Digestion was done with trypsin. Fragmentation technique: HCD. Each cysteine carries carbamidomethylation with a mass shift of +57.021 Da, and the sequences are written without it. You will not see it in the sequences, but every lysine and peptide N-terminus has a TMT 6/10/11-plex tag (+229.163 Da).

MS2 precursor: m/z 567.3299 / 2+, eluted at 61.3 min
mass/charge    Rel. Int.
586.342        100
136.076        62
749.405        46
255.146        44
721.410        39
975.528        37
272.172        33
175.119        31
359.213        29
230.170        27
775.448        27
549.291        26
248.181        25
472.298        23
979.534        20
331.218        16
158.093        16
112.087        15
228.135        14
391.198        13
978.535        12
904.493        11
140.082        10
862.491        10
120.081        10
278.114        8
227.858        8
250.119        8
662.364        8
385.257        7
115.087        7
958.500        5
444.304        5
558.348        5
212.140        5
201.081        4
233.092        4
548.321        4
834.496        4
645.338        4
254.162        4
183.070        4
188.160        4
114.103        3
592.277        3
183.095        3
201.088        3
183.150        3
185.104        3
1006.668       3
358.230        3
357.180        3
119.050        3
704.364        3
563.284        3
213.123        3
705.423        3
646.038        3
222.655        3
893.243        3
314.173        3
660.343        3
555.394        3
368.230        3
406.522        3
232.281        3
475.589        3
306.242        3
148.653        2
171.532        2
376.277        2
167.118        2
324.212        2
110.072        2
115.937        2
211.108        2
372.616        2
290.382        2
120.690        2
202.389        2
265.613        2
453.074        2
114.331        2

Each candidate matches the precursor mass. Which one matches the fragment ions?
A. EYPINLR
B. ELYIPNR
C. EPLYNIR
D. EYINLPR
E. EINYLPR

The answer is E. A count of matched b and y ions gives 3 for A, 5 for B, 3 for C, 7 for D and 11 for E.

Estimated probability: 99%
Annotation:
imm. R-NH3: 112.087
imm. Y: 136.076
y1-NH3: 158.093
y1: 175.119
IN internal: 228.135
intact tag: 230.170
NY-CO internal: 250.119
y2-H2O: 254.162
y2-NH3: 255.146
y2: 272.172
NY internal: 278.114
a1: 331.218
b1: 359.213
y3-NH3: 368.230
y3: 385.257
INY internal: 391.198
a2: 444.304
b2: 472.298
y4: 548.321
a3: 558.348
b3: 586.342
y5-NH3: 645.338
y5: 662.364
a4: 721.410
b4: 749.405
y6: 775.448
a5: 834.496
b5: 862.491